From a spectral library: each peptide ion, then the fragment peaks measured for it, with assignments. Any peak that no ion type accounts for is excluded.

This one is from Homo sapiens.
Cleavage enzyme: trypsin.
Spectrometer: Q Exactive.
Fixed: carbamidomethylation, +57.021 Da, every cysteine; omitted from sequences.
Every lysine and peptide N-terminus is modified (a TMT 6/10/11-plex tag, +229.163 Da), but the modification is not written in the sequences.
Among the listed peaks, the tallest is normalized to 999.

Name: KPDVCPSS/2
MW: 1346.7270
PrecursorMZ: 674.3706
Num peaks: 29
133.043 39 imm(C(cam))
157.097 61 PS-CO internal
167.081 17 PS-H2O internal
175.071 12 y2-H2O
185.092 119 PS internal
193.082 44 y2
213.087 35 PD internal
230.170 186 cleaved tag
258.091 23 CP internal
272.123 15 y3-H2O
290.134 143 y3
312.155 35 PDV internal
345.122 27 CPS internal
432.154 17 y4-H2O
444.192 27 VCPS internal
450.165 39 y4
472.187 42 PDVC internal
559.433 132 a1
587.428 269 b1
612.841 14 b7-H2O^2+
761.312 29 y7
799.508 999 b3
870.585 16 a4
898.577 136 b4
1030.612 425 a5
1058.607 244 b5
1155.660 17 b6
1214.697 38 a7
1242.693 36 b7
Reliability: high, 99%

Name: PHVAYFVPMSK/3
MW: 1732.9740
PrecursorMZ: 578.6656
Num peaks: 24
110.072 53 imm(H)
120.081 487 imm(F)
136.076 330 imm(Y)
201.106 143 PM-CO internal
229.100 44 PM internal
230.170 244 cleaved tag
376.276 110 y1
436.287 146 a2
445.294 13 y2-H2O
463.308 409 y2
464.281 450 b2
535.355 69 a3
563.350 575 b3
576.337 20 y3-H2O
594.348 235 y3
606.391 45 a4
634.388 999 b4
673.395 17 y4-H2O
691.401 628 y4
769.456 218 a5
797.451 403 b5
916.523 76 a6
944.519 87 b6
1043.588 13 b7
Reliability: high, 99%